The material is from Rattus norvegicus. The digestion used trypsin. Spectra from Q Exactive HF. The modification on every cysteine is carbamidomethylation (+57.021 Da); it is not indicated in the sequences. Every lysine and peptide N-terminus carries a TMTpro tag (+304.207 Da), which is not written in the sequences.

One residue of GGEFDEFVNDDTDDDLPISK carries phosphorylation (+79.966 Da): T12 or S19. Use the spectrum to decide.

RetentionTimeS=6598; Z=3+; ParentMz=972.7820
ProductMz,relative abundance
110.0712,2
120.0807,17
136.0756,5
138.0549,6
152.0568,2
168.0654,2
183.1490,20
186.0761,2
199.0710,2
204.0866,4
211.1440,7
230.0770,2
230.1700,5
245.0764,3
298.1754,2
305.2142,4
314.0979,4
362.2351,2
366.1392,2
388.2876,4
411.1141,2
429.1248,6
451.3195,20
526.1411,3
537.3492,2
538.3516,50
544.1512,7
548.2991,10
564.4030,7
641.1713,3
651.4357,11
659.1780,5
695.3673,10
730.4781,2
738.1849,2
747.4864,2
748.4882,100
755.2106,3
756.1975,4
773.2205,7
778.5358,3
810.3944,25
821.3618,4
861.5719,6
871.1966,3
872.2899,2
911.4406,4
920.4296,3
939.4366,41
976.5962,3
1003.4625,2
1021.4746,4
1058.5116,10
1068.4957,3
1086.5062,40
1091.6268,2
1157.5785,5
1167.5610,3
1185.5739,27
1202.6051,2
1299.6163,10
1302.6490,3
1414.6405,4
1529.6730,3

Site = T12; peptide = GGEFDEFVNDDT(ph)DDDLPISK. The observation of y2 at 538.3516, y3 at 651.4357 and y4 at 748.4882 is consistent with T12 and inconsistent with S19.

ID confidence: 0.99
What each peak is: 120.0807 = imm F | 183.1490 = internal-LP-CO | 211.1440 = internal-LP | 230.0770 = internal-ND | 245.0764 = internal-DE | 298.1754 = internal-PIS | 305.2142 = cleaved tag | 362.2351 = b1 | 451.3195 = y1 | 538.3516 = y2 | 548.2991 = b3 | 651.4357 = y3 | 695.3673 = b4 | 730.4781 = y4-H2O | 748.4882 = y4 | 810.3944 = b5 | 861.5719 = y5 | 911.4406 = a6 | 939.4366 = b6 | 976.5962 = y6 | 1058.5116 = a7 | 1068.4957 = b7-H2O | 1086.5062 = b7 | 1091.6268 = y7 | 1157.5785 = a8 | 1167.5610 = b8-H2O | 1185.5739 = b8 | 1299.6163 = b9 | 1414.6405 = b10 | 1529.6730 = b11